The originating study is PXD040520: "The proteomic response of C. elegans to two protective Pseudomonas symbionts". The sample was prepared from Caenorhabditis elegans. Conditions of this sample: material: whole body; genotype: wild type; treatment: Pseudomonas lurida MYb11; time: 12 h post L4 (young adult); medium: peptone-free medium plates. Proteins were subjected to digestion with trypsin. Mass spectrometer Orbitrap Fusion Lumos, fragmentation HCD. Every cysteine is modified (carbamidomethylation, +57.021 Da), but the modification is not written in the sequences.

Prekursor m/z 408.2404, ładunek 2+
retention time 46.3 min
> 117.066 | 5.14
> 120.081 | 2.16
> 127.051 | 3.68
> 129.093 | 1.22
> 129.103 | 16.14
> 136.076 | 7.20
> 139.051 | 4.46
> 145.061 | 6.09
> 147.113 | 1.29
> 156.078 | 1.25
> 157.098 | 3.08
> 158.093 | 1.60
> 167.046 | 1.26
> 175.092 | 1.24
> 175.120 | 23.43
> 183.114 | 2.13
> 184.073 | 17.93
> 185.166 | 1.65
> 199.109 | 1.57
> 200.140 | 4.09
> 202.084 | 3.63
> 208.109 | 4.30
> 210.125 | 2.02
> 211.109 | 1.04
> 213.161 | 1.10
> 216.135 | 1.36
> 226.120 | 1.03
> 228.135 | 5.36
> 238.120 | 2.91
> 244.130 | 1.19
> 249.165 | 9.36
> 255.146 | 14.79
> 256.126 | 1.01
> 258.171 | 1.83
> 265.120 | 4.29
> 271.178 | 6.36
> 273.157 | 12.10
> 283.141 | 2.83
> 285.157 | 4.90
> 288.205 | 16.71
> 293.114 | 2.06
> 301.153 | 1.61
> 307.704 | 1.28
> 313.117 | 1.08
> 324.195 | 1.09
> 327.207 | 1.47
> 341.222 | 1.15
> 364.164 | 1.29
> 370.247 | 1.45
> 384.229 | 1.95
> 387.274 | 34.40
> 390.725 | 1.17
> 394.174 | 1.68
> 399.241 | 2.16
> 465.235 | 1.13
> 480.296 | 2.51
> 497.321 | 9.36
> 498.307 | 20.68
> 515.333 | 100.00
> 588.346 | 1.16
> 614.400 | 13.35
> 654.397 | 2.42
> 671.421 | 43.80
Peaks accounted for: 175.12 y1 +R; 288.21 y2 +I; 387.27 y3 +V; 515.33 y4 +Q; 258.17 y4++; 614.40 y5 +V; 307.70 y5++; 671.42 y6 +G; 145.06 b2 +GS; 202.08 b3 +G; 301.15 b4 +V; 158.09 y1-NH3; 271.18 y2-NH3; 370.25 y3-NH3; 497.32 y4-H2O; 498.31 y4-NH3; 654.40 y6-NH3; 127.05 b2-H2O; 184.07 b3-H2O; 283.14 b4-H2O; 117.07 a2; 273.16 a4; 399.24 precursor-H2O++; 129.10 int GV-CO; 157.10 int GV; 185.17 int VI-CO; 200.14 int VQ-CO; 213.16 int VI; 226.12 int SGV-H2O; 228.14 int VQ; 244.13 int SGV; 285.16 int GVQ; 327.21 int VQV; 341.22 int QVI; 384.23 int GVQV
Sequences that fit: {"GSGVQVIR": 0.99}
Error: +0.2 ppm
Bond coverage: 6 of 7
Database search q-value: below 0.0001
Protein match: K Homology domain-containing protein (vgln-1, Q17832)
Protein positions: 510-517
Taxon: Caenorhabditis elegans
Neutral mass: 814.466 Da